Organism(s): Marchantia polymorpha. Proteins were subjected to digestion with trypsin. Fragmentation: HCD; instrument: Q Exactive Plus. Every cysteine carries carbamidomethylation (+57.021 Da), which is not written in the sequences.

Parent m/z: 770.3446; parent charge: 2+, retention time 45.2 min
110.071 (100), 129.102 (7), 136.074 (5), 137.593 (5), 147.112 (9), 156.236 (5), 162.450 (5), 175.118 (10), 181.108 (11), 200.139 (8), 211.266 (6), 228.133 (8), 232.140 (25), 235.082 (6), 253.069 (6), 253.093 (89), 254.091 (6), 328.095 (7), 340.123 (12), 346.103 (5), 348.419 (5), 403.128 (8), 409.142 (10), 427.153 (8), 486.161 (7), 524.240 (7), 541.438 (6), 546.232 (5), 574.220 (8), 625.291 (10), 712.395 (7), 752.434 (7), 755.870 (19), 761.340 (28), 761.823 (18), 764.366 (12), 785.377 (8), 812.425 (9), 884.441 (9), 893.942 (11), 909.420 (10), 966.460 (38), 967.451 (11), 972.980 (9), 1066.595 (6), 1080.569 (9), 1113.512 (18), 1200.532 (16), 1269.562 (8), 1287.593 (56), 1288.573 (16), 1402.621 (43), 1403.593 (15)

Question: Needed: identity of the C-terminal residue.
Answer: Arginine, written R.

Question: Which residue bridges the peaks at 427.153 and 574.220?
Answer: Difference 147.067, in line with phenylalanine (F) (residue mass 147.068).

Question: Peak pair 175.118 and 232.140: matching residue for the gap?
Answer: It works out to 57.022, which fits glycine (G) (residue mass 57.021).

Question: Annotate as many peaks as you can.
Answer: 175.118 = y1 | 232.140 = y2 | 524.240 = y4 | 625.291 = y5 | 909.420 = y8 | 966.460 = y9 | 1113.512 = y10 | 1287.593 = y12 | 1402.621 = y13 | 253.093 = b2 | 340.123 = b3 | 427.153 = b4 | 574.220 = b5 | 1269.562 = y12-H2O | 235.082 = b2-H2O | 409.142 = b4-H2O | 546.232 = a5 | 761.340 = parent-H2O++ | 761.823 = parent-NH3++ | 200.139 = int. NI-CO | 228.133 = int. NI | 110.071 = immonium H | 136.074 = immonium Y

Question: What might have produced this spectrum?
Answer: HDSSFGGNITYEGR
Posterior probability: 0.99
Close rivals: none